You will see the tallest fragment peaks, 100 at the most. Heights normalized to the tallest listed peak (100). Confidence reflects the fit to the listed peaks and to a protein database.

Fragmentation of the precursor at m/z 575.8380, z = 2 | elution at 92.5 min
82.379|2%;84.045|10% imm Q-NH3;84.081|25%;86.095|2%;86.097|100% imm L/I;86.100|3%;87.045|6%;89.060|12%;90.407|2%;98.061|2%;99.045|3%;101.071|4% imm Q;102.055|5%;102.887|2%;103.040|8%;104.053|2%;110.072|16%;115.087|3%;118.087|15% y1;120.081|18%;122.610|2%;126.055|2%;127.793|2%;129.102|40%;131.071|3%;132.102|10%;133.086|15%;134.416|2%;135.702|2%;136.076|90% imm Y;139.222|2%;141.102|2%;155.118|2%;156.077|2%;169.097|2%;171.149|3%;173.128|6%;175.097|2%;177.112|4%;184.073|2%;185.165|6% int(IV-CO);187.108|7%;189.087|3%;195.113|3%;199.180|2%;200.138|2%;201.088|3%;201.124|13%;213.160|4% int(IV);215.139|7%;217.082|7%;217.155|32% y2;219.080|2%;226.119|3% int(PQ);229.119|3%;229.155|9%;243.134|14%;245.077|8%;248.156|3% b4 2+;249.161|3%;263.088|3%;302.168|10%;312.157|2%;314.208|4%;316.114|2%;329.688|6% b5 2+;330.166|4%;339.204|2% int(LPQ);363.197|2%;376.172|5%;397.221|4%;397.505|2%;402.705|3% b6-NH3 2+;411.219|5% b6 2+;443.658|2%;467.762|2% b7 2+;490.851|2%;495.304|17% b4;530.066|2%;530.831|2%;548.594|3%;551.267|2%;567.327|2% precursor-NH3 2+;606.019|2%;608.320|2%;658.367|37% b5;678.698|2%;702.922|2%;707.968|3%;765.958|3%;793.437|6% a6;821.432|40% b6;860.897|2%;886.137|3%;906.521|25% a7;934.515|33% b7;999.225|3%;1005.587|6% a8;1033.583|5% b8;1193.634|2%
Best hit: RLPQYYIVV - very likely
PTMs: none
Elemental formula: C56H87N13O13
Calculated monoisotopic mass: 1149.6546 Da
Measured neutral mass: 1149.661 Da
Order not shown by the fragments: R1-Q4

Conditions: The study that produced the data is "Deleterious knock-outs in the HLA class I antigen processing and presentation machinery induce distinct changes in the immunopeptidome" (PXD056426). Sample: Homo sapiens. The peptides were measured without protease digestion. The peptide ions were fragmented by HCD; the mass spectrometer was Q Exactive HF.